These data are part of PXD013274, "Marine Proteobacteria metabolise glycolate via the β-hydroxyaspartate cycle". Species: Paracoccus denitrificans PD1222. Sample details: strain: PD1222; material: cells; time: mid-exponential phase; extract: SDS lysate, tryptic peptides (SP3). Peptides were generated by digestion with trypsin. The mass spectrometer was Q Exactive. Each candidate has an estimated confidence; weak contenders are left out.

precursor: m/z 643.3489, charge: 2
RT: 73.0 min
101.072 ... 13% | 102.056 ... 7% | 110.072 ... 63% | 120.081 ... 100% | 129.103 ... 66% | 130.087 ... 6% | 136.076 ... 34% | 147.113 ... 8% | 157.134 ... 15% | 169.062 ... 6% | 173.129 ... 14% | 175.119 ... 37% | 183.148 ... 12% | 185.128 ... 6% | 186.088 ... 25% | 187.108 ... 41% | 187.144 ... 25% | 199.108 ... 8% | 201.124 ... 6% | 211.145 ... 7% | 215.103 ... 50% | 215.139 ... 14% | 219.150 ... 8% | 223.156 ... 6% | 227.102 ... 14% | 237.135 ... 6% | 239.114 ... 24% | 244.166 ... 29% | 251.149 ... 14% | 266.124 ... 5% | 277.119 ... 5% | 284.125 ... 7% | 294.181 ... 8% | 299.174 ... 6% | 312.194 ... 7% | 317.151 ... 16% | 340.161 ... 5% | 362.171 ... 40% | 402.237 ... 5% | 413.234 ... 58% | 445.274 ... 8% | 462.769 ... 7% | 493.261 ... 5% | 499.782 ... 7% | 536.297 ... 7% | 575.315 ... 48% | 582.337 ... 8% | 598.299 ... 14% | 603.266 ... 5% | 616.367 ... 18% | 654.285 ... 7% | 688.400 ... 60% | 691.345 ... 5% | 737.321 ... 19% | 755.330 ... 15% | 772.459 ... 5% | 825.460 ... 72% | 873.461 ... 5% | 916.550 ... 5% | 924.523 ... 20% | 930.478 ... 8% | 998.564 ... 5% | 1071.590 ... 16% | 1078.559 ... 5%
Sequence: DVFVHISALER
Assignment confidence: 0.99
Next best: none close
Modifications: none; Chemical formula: C58H92N16O17; Monoisotopic mass: 1284.6826 Da; Error: +0.5 ppm; Share of listed intensity explained: 59%; Backbone bonds with an ion: 6 of 10; Protein: Cold-shock DNA-binding protein family (Pden_3653, A1B876); Residues: 38-48; Taxon: Paracoccus denitrificans; Measured neutral mass: 1284.683 Da; Order not shown by the fragments: D1-V2, S7-E10
Fragment ions: {"102.056": "immonium E", "110.072": "immonium H", "120.081": "immonium F", "157.134": "AL-CO internal", "173.129": "IS-CO internal", "175.119": "y1", "185.128": "AL internal", "187.108": "a2", "201.124": "IS internal", "215.103": "b2", "223.156": "HI-CO internal", "237.135": "VH internal", "251.149": "HI internal", "362.171": "b3", "413.234": "y7^2", "462.769": "y8^2", "536.297": "y9^2", "575.315": "y5", "598.299": "b5", "688.400": "y6", "825.460": "y7", "924.523": "y8", "1071.590": "y9"}
Another precursor seems to contribute: THTQDATPLTLGQEFGGYAHQVAK [z=4] - y1 147.113, b2 239.114, b3 340.161, y4 445.274, y5 582.337, b6 654.285, b7 755.330, y8 873.461, y9 930.478